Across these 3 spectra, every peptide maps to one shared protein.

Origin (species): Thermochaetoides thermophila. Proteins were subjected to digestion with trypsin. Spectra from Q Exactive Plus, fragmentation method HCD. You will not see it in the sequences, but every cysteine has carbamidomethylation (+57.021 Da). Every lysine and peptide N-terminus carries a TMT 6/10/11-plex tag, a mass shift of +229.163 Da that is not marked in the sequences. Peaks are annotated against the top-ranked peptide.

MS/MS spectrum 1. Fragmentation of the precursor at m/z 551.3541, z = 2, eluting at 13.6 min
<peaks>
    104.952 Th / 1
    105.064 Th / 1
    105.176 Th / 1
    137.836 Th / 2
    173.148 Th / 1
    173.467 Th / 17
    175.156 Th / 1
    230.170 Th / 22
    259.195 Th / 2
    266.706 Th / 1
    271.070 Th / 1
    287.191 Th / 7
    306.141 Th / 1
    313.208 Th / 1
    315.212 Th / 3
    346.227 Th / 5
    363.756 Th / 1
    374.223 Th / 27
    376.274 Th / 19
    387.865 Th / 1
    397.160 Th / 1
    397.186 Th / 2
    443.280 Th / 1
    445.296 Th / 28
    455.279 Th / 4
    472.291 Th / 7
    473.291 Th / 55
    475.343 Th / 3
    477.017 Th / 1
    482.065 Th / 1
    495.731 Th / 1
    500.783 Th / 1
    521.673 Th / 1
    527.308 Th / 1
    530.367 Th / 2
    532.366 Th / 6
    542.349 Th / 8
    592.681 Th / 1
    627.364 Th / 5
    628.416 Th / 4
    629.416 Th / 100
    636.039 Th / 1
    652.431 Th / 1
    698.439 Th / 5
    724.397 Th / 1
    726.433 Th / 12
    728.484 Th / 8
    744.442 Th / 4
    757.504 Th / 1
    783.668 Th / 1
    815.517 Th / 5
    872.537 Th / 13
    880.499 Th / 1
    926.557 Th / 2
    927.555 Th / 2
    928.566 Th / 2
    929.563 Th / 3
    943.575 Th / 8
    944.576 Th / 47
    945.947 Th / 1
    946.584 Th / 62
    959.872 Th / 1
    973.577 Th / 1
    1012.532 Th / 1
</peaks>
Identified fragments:
  376.274 y1
  475.343 y2
  532.366 y3
  629.416 y4
  315.212 y4 2+
  728.484 y5
  815.517 y6
  287.191 b1
  374.223 b2
  473.291 b3
  627.364 b5
  726.433 b6
  455.279 b3-H2O
  259.195 a1
  346.227 a2
  445.296 a3
  698.439 a6
  542.349 prec-H2O 2+
  230.170 intact tag
Peptide candidates:
1. GSVPGVK (prob. 0.99)

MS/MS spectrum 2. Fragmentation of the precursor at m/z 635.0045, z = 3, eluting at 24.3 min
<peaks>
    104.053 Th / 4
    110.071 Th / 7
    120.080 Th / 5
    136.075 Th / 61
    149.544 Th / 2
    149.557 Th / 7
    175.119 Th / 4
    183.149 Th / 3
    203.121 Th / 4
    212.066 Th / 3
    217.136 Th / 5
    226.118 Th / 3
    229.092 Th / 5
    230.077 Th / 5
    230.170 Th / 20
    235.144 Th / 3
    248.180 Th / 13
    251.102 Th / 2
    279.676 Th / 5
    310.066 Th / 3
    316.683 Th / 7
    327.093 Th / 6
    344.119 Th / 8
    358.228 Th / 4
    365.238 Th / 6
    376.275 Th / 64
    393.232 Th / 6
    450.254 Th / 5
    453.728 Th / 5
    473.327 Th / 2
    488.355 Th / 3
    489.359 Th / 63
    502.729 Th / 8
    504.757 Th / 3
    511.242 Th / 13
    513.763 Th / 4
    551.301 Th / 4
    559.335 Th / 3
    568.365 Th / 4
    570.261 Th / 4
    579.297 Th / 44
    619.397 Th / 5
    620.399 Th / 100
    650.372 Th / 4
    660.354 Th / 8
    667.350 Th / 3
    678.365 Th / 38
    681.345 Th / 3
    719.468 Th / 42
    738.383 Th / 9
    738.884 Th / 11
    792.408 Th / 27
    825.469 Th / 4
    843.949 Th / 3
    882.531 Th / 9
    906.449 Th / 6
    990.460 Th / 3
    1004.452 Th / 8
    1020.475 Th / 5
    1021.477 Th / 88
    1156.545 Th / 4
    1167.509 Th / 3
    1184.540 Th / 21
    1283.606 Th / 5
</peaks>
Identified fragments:
  376.275 y1
  489.359 y2
  620.399 y3
  719.468 y4
  882.531 y5
  393.232 b1
  450.254 b2
  579.297 b3
  678.365 b4
  792.408 b5
  906.449 b6
  1021.477 b7
  1184.540 b8
  1283.606 b9
  660.354 b4-H2O
  1004.452 b7-NH3
  1167.509 b8-NH3
  365.238 a1
  551.301 a3
  650.372 a4
  1156.545 a8
  229.092 int NN
  230.077 int ND
  344.119 int NND
  104.053 imm M
  136.075 imm Y
  230.170 intact tag
Peptide candidates:
1. YGEVNNDYVMIK (prob. 0.99)

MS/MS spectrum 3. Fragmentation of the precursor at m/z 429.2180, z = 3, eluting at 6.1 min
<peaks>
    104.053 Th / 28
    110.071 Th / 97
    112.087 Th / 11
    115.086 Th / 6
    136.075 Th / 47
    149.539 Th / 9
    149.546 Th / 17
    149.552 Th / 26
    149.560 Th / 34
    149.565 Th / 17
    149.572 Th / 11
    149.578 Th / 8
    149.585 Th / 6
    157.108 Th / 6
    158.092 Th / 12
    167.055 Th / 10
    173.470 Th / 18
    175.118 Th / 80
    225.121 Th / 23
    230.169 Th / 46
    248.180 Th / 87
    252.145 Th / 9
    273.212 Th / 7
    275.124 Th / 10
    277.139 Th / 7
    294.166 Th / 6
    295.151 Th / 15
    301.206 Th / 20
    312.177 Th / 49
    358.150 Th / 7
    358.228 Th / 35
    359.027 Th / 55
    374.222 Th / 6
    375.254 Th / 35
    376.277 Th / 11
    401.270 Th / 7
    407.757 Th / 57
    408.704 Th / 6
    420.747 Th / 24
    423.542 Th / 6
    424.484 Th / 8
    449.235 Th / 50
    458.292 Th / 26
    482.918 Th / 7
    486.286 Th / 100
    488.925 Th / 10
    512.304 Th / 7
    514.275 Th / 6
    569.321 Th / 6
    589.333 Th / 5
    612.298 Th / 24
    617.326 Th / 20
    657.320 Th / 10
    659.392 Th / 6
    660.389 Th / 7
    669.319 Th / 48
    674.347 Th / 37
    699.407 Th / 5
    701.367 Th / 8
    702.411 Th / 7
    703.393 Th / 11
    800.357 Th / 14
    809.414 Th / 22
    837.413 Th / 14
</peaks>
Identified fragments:
  175.118 y1
  312.177 y2
  449.235 y3
  225.121 y3 2+
  612.298 y4
  669.319 y5
  800.357 y6
  301.206 b1
  358.228 b2
  486.286 b3
  617.326 b4
  674.347 b5
  837.413 b6
  157.108 y1-H2O
  158.092 y1-NH3
  294.166 y2-H2O
  295.151 y2-NH3
  657.320 b5-NH3
  273.212 a1
  458.292 a3
  589.333 a4
  809.414 a6
  423.542 prec-NH3 3+
  275.124 int HH
  358.150 int GYH
  104.053 imm M
  110.071 imm H
  112.087 imm R-NH3
  136.075 imm Y
  230.169 intact tag
Peptide candidates:
1. AGQMGYHHR (prob. 0.99)

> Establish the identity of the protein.
Large ribosomal subunit protein uL3 (CTHT_0004490, G0RXW1, Chaetomium thermophilum).

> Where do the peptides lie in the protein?
AGQMGYHHR (268-276), YGEVNNDYVMIK (315-326), GSVPGVK (327-333).

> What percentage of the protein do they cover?
28 of 392 amino acid residues (7%).